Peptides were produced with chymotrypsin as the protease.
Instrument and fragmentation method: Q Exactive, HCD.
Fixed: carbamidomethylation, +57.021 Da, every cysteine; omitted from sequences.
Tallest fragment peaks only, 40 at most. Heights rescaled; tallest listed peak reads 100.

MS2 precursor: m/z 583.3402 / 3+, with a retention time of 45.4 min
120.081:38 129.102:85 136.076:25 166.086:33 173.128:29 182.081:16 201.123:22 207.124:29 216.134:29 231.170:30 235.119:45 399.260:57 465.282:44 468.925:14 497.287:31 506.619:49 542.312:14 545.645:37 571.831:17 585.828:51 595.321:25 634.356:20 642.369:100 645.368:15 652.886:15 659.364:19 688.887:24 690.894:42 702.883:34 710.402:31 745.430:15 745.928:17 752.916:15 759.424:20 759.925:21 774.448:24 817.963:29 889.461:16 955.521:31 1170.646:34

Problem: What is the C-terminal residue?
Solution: L/I, leucine or isoleucine.

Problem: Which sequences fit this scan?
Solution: ISKDSLADRALLPHVL
Match probability: 0.99

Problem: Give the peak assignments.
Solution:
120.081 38 unassigned
129.102 85 unassigned
136.076 25 unassigned
166.086 33 unassigned
173.128 29 a2+
182.081 16 unassigned
201.123 22 b2+
207.124 29 unassigned
216.134 29 unassigned
231.170 30 y2+
235.119 45 unassigned
399.260 57 unassigned
465.282 44 y4+
468.925 14 unassigned
497.287 31 unassigned
506.619 49 unassigned
542.312 14 unassigned
545.645 37 y15+++
571.831 17 unassigned
585.828 51 b11++
595.321 25 unassigned
634.356 20 unassigned
642.369 100 b12++
645.368 15 unassigned
652.886 15 y12++
659.364 19 unassigned
688.887 24 unassigned
690.894 42 b13++
702.883 34 unassigned
710.402 31 y13++
745.430 15 unassigned
745.928 17 unassigned
752.916 15 unassigned
759.424 20 b14++
759.925 21 b14++ isotope
774.448 24 y14++
817.963 29 y15++
889.461 16 unassigned
955.521 31 unassigned
1170.646 34 b11+